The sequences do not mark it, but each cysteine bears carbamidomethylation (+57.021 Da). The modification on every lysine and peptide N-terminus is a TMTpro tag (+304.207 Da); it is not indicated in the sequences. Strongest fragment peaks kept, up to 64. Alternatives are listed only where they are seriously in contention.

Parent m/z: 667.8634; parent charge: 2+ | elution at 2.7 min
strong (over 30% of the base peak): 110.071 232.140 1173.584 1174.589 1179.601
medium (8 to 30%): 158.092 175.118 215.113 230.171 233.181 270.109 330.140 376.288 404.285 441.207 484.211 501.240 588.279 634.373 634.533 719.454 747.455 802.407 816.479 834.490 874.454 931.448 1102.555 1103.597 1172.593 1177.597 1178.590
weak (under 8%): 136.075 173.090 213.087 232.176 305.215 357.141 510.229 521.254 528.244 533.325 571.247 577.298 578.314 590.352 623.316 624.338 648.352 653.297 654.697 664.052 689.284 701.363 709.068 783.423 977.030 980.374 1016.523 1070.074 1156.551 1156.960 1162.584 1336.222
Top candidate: VETISPGDGR (near certain, 99%)
Modified residues: only the fixed ones
Elemental formula: C50[13C]7H96N14[15N]2O20
Species: Homo sapiens
Termini: one end was not made by the enzyme
Order taken from the database: P6-D8
Peak annotations: 232.140 y2 | 802.407 y8 | 404.285 b1 | 634.373 b3 | 1103.597 b8 | 501.240 y5 | 834.490 b5 | 175.118 y1 | 816.479 b5-H2O | 747.455 b4 | 376.288 a1 | 484.211 y5-NH3 | 215.113 y2-NH3 | 330.140 y3-NH3 | 588.279 y6 | 270.109 int(PGD) | 158.092 y1-NH3 | 931.448 y9 | 357.141 int(SPGD) | 533.325 b2 | 305.215 tag ion | 571.247 y6-NH3 | 701.363 y7

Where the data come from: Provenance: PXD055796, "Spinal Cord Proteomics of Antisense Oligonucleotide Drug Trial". Sampled organism(s): Homo sapiens. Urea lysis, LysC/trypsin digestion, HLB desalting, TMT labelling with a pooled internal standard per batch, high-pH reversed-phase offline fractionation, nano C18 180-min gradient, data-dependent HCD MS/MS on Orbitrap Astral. Recorded for this sample: run type: fraction series; material: spinal cord tissue; extract: high-pH reversed-phase peptide fraction; fraction: 54. Enzyme: trypsin. Spectra were recorded on Orbitrap Astral using HCD fragmentation.